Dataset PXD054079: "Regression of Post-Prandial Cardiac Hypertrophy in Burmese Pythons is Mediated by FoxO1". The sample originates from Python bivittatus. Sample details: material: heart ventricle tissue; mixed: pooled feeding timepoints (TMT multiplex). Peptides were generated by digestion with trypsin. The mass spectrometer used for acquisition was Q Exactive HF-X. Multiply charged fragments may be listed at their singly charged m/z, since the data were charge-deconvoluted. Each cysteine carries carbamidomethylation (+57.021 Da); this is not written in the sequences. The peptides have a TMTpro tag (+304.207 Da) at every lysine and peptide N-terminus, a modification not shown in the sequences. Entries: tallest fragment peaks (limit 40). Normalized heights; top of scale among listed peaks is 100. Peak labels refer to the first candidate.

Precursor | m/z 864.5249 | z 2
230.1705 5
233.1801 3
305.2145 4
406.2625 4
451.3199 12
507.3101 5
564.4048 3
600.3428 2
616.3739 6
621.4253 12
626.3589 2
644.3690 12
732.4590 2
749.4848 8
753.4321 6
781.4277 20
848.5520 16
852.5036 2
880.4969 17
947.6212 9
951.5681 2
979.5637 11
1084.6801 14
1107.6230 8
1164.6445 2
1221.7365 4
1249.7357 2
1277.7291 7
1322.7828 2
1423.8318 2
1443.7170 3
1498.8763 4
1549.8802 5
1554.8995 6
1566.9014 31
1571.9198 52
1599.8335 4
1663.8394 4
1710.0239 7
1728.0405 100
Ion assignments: 1728.04 [precursor]; 781.43 [b4]; 880.50 [b5]; 848.55 [y5]; 1084.68 [y7]; 451.32 [y1]; 644.37 [b3]; 621.43 [y3]; 979.56 [b6]; 947.62 [y6]; 749.48 [y4]; 1107.62 [b7]; 1277.73 [b9]; 616.37 [a3]; 753.43 [a4]; 507.31 [b2]; 1221.74 [y8]; 406.26 [b1]; 305.21 [whole tag]; 564.40 [y2]; 732.46 [y4-NH3]; 1249.74 [a9]; 1322.78 [y9]; 1164.64 [b8]; 852.50 [a5]; 626.36 [b3-H2O]; 951.57 [a6]
Assignment: TTHHVVQGLK - 99%
Modifications: only the fixed ones; Precursor error: +0.8 ppm; Bonds covered: 9 of 9; Protein: Titin (TTN, A0A9F5I8Y1); Position in protein: 25721-25730; Organism: Python bivittatus; Observed mass: 1727.035 Da